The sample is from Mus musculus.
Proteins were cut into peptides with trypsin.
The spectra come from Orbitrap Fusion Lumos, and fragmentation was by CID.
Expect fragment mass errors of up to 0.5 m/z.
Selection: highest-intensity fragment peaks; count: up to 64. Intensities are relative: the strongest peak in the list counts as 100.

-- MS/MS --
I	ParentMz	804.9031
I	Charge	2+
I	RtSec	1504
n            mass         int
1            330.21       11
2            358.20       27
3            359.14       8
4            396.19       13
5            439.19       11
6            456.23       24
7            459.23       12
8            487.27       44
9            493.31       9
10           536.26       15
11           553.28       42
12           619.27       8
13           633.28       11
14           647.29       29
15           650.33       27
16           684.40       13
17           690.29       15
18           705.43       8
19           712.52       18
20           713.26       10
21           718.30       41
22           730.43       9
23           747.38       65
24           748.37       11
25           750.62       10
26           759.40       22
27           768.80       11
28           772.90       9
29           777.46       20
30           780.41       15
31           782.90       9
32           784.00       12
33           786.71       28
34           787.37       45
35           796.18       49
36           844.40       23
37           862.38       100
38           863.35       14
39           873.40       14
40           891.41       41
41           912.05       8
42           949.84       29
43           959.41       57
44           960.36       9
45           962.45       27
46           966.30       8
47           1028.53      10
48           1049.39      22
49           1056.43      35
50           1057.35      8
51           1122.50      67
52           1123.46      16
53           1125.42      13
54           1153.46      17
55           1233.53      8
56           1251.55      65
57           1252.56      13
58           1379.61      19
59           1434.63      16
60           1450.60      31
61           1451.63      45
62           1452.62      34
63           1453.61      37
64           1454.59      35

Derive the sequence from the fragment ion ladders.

Precursor (2+) at m/z 804.9031: neutral mass 1607.792 Da.

y series | from C-terminus | start H2O + H+ (19.018):
y ion 359.14: +340.12 = an unassigned stretch
y ion 456.23: +97.09 = P
y ion 553.28: +97.05 = P
y ion 650.33: +97.05 = P
y ion 747.38: +97.05 = P
y ion 891.41: +144.03 = possibly G + S (order not shown)
y ion 962.45: +71.04 = A
y ion 1122.50: +160.05 = C(+57.02)
y ion 1251.55: +129.05 = E
The whole peptide (MH+) lies 357.25 above the last y ion, matching Q with the terminal +229.16

b series | from N-terminus | start H+ (1.007):
b1 358.20: +357.19 = Q with the terminal +229.16
b2 487.27: +129.07 = E
b3 647.29: +160.02 = C(+57.02)
b4 718.30: +71.01 = A
b6 862.38: +144.08 = possibly G + S (order not shown)
b7 959.41: +97.03 = P
b8 1056.43: +97.02 = P
b9 1153.46: +97.03 = P
b ion 1434.63: +281.17 = an unassigned stretch
Whole peptide (MH+, less water) minus the last b ion: 156.16 = R

The complement of y 359.14 lies 183.96 from b 1434.63: possibly A + L/I, or P + S (order not shown)

So far the sequence reads [TMT6plex]-QEC[Carbamidomethyl]A<gap 144.08>PPPP<gap 183.96>R, with masses in place of the unread parts.

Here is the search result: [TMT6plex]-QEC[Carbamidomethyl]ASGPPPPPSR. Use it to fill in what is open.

144.08: SG, 144.053 by calculation
183.96: PS, 184.085 by calculation
Calculated mass 1607.793 Da; observed 1607.792 Da.

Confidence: very high
Matched peaks:
330.21 → a1+
358.20 → b1+
359.14 → y3+
439.19 → y4-NH3+
456.23 → y4+
459.23 → a2+
487.27 → b2+
536.26 → y5-NH3+
553.28 → y5+
619.27 → a3+
633.28 → y6-NH3+
647.29 → b3+
650.33 → y6+
690.29 → a4+
718.30 → b4+
747.38 → y7+
748.37 → y7+ isotope
787.37 → b5-H2O+
796.18 → precursor-H2O++
844.40 → b6-H2O+
862.38 → b6+
863.35 → b6+ isotope
873.40 → y9-H2O+
891.41 → y9+
959.41 → b7+
960.36 → b7+ isotope
962.45 → y10+
1056.43 → b8+
1057.35 → b8+ isotope
1122.50 → y11+
1123.46 → y11+ isotope
1153.46 → b9+
1251.55 → y12+
1252.56 → y12+ isotope
1434.63 → b12+